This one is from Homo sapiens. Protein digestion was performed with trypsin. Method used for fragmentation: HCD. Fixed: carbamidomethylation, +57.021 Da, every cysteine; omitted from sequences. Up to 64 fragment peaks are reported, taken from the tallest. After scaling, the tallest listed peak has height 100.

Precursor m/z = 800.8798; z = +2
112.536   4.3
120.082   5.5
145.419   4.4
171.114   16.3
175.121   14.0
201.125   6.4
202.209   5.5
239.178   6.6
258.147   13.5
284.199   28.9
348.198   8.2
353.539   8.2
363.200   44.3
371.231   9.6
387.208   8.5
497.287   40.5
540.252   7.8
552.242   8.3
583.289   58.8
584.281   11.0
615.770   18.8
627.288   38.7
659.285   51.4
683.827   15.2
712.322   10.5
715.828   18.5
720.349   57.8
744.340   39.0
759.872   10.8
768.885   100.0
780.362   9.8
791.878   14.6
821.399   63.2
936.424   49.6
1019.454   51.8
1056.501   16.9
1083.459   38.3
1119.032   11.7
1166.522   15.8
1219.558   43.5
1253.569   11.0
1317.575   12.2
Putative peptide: LGLSFM[+15.9949]DTHGYSTR
Estimated probability: 99%
Elemental formula: C69H105N19O23S | Calculated monoisotopic mass: 1599.7351 Da | Mass error: +6.2 ppm | Explained intensity: 73% | Cleavages seen: 11 of 13 | Stretches of unproven order: G10-Y11, S12-T13
Marked peaks:
112.536   4.3 "unknown"
120.082   5.5 "immonium F"
145.419   4.4 "unknown"
171.114   16.3 "b2"
175.121   14.0 "y1"
201.125   6.4 "int(LS)"
202.209   5.5 "unknown"
239.178   6.6 "unknown"
258.147   13.5 "int(GLS)"
284.199   28.9 "b3"
348.198   8.2 "unknown"
353.539   8.2 "unknown"
363.200   44.3 "y3"
371.231   9.6 "b4"
387.208   8.5 "unknown"
497.287   40.5 "unknown"
540.252   7.8 "unknown"
552.242   8.3 "unknown"
583.289   58.8 "y5"
584.281   11.0 "unknown"
615.770   18.8 "y10++"
627.288   38.7 "y11-CH4SO++"
659.285   51.4 "y11++"
683.827   15.2 "y12-CH4SO++"
712.322   10.5 "unknown"
715.828   18.5 "y12++"
720.349   57.8 "y6"
744.340   39.0 "y13++"
759.872   10.8 "unknown"
768.885   100.0 "precursor-CH4SO++"
780.362   9.8 "b7"
791.878   14.6 "precursor-H2O++"
821.399   63.2 "y7"
936.424   49.6 "y8"
1019.454   51.8 "unknown"
1056.501   16.9 "unknown"
1083.459   38.3 "y9"
1119.032   11.7 "unknown"
1166.522   15.8 "unknown"
1219.558   43.5 "unknown"
1253.569   11.0 "y11-CH4SO"
1317.575   12.2 "y11"